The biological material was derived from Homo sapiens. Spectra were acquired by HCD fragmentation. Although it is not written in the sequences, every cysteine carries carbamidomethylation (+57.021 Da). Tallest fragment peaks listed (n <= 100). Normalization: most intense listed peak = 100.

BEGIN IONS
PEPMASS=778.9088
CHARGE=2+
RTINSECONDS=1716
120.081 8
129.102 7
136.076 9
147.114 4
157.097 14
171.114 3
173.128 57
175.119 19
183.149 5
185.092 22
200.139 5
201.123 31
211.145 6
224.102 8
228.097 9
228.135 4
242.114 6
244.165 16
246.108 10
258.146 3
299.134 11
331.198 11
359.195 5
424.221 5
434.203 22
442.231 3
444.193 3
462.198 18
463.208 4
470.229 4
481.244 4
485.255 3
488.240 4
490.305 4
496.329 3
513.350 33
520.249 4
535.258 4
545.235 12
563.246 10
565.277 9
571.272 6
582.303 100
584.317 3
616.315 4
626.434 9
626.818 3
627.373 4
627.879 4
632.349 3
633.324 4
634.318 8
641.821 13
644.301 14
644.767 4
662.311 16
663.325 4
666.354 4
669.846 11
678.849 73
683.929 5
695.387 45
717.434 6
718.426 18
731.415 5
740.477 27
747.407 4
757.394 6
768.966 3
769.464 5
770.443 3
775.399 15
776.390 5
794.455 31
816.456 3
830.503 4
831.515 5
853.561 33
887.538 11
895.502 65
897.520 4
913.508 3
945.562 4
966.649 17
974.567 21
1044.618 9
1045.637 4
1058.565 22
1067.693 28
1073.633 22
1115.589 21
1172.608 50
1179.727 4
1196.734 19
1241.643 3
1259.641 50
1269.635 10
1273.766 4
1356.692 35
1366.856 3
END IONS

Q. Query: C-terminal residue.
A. Arginine, symbol R.

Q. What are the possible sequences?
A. SLPSGGYTVIPFYR
Chance of being right: 0.99

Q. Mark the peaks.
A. {"175.119": "y1", "485.255": "y3", "582.303": "y4", "695.387": "y5", "794.455": "y6", "895.502": "y7", "1058.565": "y8", "1115.589": "y9", "1172.608": "y10", "1259.641": "y11", "1356.692": "y12", "678.849": "y12²⁺", "201.123": "b2", "442.231": "b5", "662.311": "b7", "565.277": "y4-NH3", "669.846": "y12-H2O²⁺", "424.221": "b5-H2O", "481.244": "b6-H2O", "644.301": "b7-H2O", "173.128": "a2", "634.318": "a7", "157.097": "internal-PS-CO", "183.149": "internal-LP-CO", "185.092": "internal-PS", "211.145": "internal-LP", "224.102": "internal-PSG-H2O", "242.114": "internal-PSG", "299.134": "internal-PSGG", "462.198": "internal-PSGGY", "563.246": "internal-PSGGYT", "120.081": "immonium F", "136.076": "immonium Y"}

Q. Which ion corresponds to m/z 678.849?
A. m/z 678.849 represents y12²⁺, namely the last 12 residues (PSGGYTVIPFYR), charge 2+.

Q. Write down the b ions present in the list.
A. b2, b5 and b7.

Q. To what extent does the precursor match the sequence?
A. The m/z should be 778.9090 in theory, so the error is -0.3 ppm.

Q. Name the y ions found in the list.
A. y1, y3, y4, y5, y6, y7, y8, y9, y10, y11 and y12.